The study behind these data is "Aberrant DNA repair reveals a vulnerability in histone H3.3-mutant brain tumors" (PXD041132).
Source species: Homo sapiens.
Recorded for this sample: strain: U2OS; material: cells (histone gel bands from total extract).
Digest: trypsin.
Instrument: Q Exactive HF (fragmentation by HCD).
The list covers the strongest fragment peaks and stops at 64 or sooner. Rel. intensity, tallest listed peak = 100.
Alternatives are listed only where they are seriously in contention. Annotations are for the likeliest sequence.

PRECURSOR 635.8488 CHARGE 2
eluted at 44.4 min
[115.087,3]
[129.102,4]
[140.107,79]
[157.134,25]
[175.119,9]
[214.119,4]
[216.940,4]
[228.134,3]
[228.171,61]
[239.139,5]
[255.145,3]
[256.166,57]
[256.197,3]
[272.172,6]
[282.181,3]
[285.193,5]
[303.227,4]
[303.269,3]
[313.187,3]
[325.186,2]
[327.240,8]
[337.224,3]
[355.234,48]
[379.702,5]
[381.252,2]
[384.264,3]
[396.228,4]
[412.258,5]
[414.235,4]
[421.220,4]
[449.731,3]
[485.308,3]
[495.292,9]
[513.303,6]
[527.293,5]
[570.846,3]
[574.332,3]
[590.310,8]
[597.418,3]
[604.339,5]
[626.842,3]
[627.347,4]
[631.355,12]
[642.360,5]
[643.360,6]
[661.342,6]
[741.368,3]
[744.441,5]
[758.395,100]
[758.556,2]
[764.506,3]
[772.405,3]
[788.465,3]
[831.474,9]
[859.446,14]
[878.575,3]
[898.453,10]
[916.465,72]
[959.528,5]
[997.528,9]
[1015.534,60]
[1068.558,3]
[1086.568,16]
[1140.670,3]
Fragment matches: 175.119: y1 +R; 272.172: y2 +P; 590.310: y6; 661.342: y7 +A; 758.395: y8 +P; 379.702: y8++; 859.446: y9 +T; 916.465: y10 +G; 1015.534: y11 +V; 1086.568: y12 +A; 256.166: b2 +K(+56.03)A; 355.234: b3 +V; 412.258: b4 +G; 513.303: b5 +T; 255.145: y2-NH3; 741.368: y8-NH3; 421.220: y9-H2O++; 898.453: y10-H2O; 449.731: y10-H2O++; 997.528: y11-H2O; 1068.558: y12-H2O; 239.139: b2-NH3; 337.224: b3-H2O; 495.292: b5-H2O; 157.134: a1; 228.171: a2; 327.240: a3; 384.264: a4; 485.308: a5; 626.842: precursor-H2O++; 228.134: int. AVG; 627.347: precursor-H2O++ M+1
First choice: K(+56.03)AVGTPAGGGFPR
Est. probability: 90%
Mods: propionylation on K1
Monoisotopic mass: 1269.6830 Da
Intensity explained: 74%
Bond coverage: 9 of 12
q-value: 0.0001
Source protein: mRNA decay activator protein ZFP36L1 (ZFP36L1, Q07352)
Protein positions: 39-51
Measured neutral mass: 1269.683 Da
Residues the ladder does not order: G8-F11